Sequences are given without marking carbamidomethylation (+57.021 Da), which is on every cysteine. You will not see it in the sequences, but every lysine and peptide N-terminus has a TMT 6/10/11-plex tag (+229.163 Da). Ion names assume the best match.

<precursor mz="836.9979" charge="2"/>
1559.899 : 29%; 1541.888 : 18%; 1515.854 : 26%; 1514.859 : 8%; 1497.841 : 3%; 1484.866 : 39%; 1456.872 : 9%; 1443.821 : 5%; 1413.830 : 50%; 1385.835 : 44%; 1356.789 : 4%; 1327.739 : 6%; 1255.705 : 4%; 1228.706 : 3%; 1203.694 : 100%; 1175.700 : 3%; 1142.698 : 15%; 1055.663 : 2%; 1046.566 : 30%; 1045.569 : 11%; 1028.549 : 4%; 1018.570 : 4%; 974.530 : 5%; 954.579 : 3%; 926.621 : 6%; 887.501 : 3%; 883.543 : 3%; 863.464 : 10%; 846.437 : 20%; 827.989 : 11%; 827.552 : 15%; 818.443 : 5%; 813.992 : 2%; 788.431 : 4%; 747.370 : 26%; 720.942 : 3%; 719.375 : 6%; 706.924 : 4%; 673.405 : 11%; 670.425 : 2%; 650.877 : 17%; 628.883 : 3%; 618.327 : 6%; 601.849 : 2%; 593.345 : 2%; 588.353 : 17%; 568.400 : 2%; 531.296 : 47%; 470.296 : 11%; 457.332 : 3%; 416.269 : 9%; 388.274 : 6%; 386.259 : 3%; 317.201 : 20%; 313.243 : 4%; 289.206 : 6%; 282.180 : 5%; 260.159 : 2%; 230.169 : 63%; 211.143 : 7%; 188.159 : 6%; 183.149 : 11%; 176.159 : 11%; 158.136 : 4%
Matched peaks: {"260.159": "y(3) +AGI", "470.296": "y(5) +PI", "827.552": "y(6) +K", "926.621": "y(7) +V", "1055.663": "y(8) +E", "1142.698": "y(9) +S", "1356.789": "y(11) +VD", "317.201": "b(1) +S", "416.269": "b(2) +V", "531.296": "b(3) +D", "618.327": "b(4) +S", "747.370": "b(5) +E", "846.437": "b(6) +V", "1203.694": "b(7) +K", "650.877": "b(8)++ +P", "1413.830": "b(9) +I", "1484.866": "b(10) +A", "1541.888": "b(11) +G", "593.345": "b(7)-H2O++", "289.206": "a(1)", "388.274": "a(2)", "719.375": "a(5)", "818.443": "a(6)", "1175.700": "a(7)", "1385.835": "a(9)", "1456.872": "a(10)", "827.989": "parent-H2O++", "183.149": "int. PI-CO", "211.143": "int. PI", "282.180": "int. PIA", "457.332": "int. VK", "568.400": "int. KPI", "673.405": "int. SEVK", "230.169": "whole tag"}
Match: SVDSEVKPIAGI
Estimated probability: 99%
Modified residues: only the fixed ones; Formula: C69[13C]8H131N15[15N]2O23; Mass error: -0.0 ppm; Explained intensity: 73%; Bonds covered: 11 of 11; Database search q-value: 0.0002; Taxon: Nematostella vectensis; Observed mass: 1671.981 Da

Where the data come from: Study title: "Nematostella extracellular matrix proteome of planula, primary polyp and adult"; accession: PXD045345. The sample was obtained from Nematostella vectensis. Proteolysis: trypsin. Note that the instrument was Q Exactive.